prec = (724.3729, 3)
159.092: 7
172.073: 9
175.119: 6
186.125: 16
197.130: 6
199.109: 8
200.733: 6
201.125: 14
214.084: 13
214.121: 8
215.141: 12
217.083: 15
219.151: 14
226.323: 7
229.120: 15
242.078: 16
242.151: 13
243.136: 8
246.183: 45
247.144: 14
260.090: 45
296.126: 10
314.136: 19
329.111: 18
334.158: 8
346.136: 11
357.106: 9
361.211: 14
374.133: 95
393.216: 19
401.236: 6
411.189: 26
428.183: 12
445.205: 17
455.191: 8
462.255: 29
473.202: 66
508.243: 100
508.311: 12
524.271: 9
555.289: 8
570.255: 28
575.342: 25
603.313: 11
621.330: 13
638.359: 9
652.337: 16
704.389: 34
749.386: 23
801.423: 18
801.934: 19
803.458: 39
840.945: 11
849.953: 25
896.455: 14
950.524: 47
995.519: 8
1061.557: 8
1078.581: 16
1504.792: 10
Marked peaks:
mz,ion
246.18,y2 +VK
361.21,y3 +D
462.26,y4 +T
575.34,y5 +L
704.39,y6 +E
803.46,y7 +V
950.52,y8 +F
1078.58,y9 +Q
1504.79,y13
801.42,y14²⁺ +P
849.95,y15²⁺ +P
260.09,b2 +(cam)-SD
374.13,b3 +N
473.20,b4 +V
570.26,b5 +P
1061.56,y9-NH3
840.95,y15-H2O²⁺
242.08,b2-H2O
357.11,b3-NH3
455.19,b4-H2O
346.14,a3
445.21,a4
186.13,internal NV-CO
197.13,internal VP
199.11,internal PT
201.13,internal DL-CO
214.12,internal NV
215.14,internal LT
217.08,internal TD
219.15,internal FV-CO
229.12,internal DL
242.15,internal LQ
243.14,internal EL
247.14,internal FV
296.13,internal PTD-H2O
314.14,internal PTD
393.22,internal PPPT
411.19,internal PPTD
508.24,internal PPPTD
524.27,internal PPTDL
621.33,internal PPPTDL
652.34,internal PPTDLQ
Candidate peptides:
1) (cam)-SDNVPPPTDLQFVELTDVK, fair

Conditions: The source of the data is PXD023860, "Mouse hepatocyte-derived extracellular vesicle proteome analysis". The material is from Mus musculus. Sample conditions: strain: AML12; material: extracellular vesicles from hepatocyte conditioned medium; genotype: wild type; medium: serum-free medium; time: 48 h conditioning; extract: ultracentrifugation EV pellet. Digestion: trypsin. These spectra were measured on Q Exactive.